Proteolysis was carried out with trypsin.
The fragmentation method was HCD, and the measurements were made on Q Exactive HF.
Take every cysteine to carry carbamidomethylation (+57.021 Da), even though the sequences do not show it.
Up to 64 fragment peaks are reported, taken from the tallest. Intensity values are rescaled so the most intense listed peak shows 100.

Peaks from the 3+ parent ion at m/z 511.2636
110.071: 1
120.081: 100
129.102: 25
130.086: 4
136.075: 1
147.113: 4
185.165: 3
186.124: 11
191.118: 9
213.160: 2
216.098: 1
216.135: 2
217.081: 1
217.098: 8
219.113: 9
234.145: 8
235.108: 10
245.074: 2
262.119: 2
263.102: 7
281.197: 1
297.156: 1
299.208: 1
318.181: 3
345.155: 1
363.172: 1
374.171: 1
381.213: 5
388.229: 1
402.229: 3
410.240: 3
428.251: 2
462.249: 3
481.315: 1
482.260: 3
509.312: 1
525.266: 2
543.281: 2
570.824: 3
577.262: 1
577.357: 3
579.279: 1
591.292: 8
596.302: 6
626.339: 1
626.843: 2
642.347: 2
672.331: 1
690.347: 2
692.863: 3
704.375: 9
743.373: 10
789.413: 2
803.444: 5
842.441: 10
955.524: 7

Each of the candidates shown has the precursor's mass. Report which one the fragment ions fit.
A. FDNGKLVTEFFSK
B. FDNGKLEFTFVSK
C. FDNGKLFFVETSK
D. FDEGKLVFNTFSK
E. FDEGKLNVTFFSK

Answer: D, FDEGKLVFNTFSK. Matched b and y ions: 5 for A, 4 for B, 4 for C, 14 for D and 10 for E.

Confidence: near certain, 99%
Fragment assignments: {"imm. F": 120.08, "y1-H2O": 129.10, "y1-NH3": 130.09, "y1": 147.11, "int(LV-CO)": 185.17, "int(GK)": 186.12, "int(LV)": 213.16, "int(NT)": 216.10, "y2-H2O": 216.14, "int(DE-CO)": 217.08, "y2": 234.15, "a2": 235.11, "int(DE)": 245.07, "int(FN)": 262.12, "b2": 263.10, "int(GKL)": 299.21, "y3": 381.21, "int(EGKL)": 428.25, "y4": 482.26, "y10++": 570.82, "b5": 577.26, "y5-NH3": 579.28, "y5": 596.30, "y11-H2O++": 626.34, "y11-H2O++ isotope": 626.84, "b6-H2O": 672.33, "b6": 690.35, "y12++": 692.86, "y6": 743.37, "b7": 789.41, "y7": 842.44, "y8": 955.52}